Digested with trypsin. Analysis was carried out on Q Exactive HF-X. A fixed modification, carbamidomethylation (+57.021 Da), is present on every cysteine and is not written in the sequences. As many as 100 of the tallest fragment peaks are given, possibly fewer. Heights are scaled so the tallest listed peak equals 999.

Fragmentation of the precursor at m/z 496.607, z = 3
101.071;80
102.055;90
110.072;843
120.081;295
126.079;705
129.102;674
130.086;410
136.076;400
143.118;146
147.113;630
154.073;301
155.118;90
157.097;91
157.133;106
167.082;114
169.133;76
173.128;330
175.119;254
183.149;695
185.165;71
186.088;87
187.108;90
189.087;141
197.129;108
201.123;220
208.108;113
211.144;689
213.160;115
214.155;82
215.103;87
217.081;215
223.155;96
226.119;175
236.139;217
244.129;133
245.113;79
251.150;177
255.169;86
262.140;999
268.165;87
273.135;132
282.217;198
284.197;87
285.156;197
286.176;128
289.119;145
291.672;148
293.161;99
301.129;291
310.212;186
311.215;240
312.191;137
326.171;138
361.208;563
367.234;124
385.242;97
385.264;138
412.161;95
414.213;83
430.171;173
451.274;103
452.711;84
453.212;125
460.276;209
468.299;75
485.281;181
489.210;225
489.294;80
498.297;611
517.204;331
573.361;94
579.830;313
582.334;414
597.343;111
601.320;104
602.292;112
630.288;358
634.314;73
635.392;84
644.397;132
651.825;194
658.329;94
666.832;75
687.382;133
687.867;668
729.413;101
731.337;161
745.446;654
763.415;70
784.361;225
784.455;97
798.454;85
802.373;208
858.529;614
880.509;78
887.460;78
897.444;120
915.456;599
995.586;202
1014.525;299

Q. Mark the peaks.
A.
| m/z | ion |
|---|---|
| 262.14 | y2 |
| 110.07 | immonium H |
| 129.10 | y1-H2O |
| 687.87 | y12 2+ |
| 745.45 | y7 |
| 147.11 | y1 |
| 858.53 | y8 |
| 498.30 | y9 2+ |
| 915.46 | b8 |
| 361.21 | y3 |
| 130.09 | y1-NH3 |
| 136.08 | immonium Y |
| 630.29 | b5 |
| 517.20 | SEYH internal |
| 173.13 | a2 |
| 579.83 | y10 2+ |
| 301.13 | YH internal |
| 201.12 | b2 |
| 217.08 | SE internal |
| 460.28 | y4 |
| 995.59 | y9 |
| 251.15 | HL internal |
| 430.17 | EYH internal |
| 189.09 | SE-CO internal |
| 244.13 | y2-H2O |
| 644.40 | y6 |
| 273.14 | YH-CO internal |
| 286.18 | LTA internal |
| 897.44 | b8-H2O |
| 213.16 | LV internal |
| 602.29 | a5 |
| 385.24 | TALV internal |
| 223.16 | HL-CO internal |
| 412.16 | EYH-H2O internal |
| 573.36 | y5 |
| 187.11 | VD-CO internal |
| 102.06 | immonium E |
| 284.20 | ALV internal |
| 215.10 | VD internal |
| 268.17 | LTA-H2O internal |
| 414.21 | YHL internal |
| 489.29 | y9-H2O 2+ |
| 245.11 | y2-NH3 |
| 887.46 | a8 |
| 185.17 | LV-CO internal |

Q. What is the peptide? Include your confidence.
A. ISEYHLTALVVDK
Probability correct: 99%

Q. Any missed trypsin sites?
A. Zero missed sites.

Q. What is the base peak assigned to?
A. What appears at m/z 262.140 is y2, namely the last 2 residues (DK), charge 1+.